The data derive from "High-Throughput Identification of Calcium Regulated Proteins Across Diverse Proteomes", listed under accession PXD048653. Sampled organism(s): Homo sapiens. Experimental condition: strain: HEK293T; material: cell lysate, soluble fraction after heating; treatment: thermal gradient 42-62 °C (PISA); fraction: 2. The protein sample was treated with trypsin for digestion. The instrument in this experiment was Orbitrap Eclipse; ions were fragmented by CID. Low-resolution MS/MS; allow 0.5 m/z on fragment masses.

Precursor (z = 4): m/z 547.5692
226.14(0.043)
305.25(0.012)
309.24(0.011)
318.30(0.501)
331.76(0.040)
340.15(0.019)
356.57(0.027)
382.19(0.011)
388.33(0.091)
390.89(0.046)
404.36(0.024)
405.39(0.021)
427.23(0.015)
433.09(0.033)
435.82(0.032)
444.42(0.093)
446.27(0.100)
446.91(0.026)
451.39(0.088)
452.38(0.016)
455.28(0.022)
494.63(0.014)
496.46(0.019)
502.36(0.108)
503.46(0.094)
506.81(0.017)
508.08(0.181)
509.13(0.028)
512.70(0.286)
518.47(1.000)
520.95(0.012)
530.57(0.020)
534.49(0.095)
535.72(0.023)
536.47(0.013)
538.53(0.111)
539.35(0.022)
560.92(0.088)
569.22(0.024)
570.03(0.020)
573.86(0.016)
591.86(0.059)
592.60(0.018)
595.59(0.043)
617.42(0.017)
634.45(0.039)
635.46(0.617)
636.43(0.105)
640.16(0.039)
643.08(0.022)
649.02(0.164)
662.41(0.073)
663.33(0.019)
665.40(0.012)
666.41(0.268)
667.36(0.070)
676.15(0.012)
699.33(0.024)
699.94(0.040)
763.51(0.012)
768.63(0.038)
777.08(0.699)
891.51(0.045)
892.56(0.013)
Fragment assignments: 451.39 is y1 | 538.53 is y2 | 635.46 is y3 | 318.30 is y3^2 | 534.49 is y4^2 | 591.86 is y5^2 | 649.02 is y6^2 | 508.08 is y8^3 | 404.36 is b1 | 666.41 is b3 | 891.51 is b5 | 446.27 is b5^2 | 560.92 is b7^2 | 777.08 is b8^2 | 452.38 is y1+i | 539.35 is y2+i | 636.43 is y3+i | 667.36 is b3+i | 892.56 is b5+i
Interpretation: [TMTpro]-VFDPQNDK[TMTpro]PSK[TMTpro]
P(correct): 99%
Mods: a TMTpro tag on the N-terminus, a TMTpro tag on K8 and a TMTpro tag on K11
Calculated mass: 2186.2517 Da
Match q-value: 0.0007
Precursor neutral mass: 2186.248 Da
Residues whose order the peaks leave open: F2-D3, P4-Q5